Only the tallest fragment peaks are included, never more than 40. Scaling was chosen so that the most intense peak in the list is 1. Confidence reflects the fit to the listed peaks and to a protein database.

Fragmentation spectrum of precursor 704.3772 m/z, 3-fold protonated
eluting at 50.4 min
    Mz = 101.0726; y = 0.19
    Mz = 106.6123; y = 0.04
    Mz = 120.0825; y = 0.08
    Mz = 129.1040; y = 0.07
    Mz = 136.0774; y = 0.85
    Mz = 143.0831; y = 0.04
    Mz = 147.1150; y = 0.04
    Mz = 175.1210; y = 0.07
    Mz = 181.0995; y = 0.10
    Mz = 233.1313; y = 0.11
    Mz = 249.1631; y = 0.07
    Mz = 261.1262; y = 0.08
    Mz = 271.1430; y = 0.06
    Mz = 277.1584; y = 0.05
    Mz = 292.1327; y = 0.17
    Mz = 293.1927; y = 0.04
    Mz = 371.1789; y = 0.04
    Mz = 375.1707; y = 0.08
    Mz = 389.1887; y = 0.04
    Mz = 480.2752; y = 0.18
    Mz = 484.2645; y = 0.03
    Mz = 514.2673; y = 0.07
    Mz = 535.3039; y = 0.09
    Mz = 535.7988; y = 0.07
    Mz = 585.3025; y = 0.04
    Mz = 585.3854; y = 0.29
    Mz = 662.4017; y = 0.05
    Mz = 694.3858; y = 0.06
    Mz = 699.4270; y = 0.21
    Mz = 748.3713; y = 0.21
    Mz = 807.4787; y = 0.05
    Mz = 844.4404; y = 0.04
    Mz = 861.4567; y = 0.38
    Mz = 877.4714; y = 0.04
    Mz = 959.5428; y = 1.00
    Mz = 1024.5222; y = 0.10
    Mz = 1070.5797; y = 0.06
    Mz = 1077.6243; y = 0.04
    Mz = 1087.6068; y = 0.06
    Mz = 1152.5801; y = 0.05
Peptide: GNDKVAYLYQPYNPSILR
ID confidence: 99%
Elemental formula: C97H147N25O28
Error: +11.8 ppm
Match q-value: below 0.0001
Neutral mass: 2110.110 Da
Stretches of unproven order: G1-V5, P11-Y12, P14-L17
Assignments: 101.0726: imm. Q, 136.0774: imm. Y, 175.1210: y1+, 233.1313: PY-CO internal, 249.1631: YL-CO internal, 261.1262: PY internal, 277.1584: YL internal, 292.1327: YQ internal, 293.1927: y5++, 375.1707: PYN internal, 389.1887: YQP internal, 480.2752: y8++, 514.2673: b5+, 535.3039: y9-H2O++, 585.3025: b6+, 699.4270: y6+, 748.3713: b7+, 861.4567: b8+, 959.5428: y8+, 1024.5222: b9+, 1070.5797: y9-NH3+, 1087.6068: y9+, 1152.5801: b10+

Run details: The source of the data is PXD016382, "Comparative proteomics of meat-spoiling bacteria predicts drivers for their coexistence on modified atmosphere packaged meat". The sample: material: bacterial cells; medium: meat simulation medium; time: exponential growth phase. The protein sample was treated with trypsin for digestion. Fragmentation by HCD; spectra measured on Q Exactive HF-X.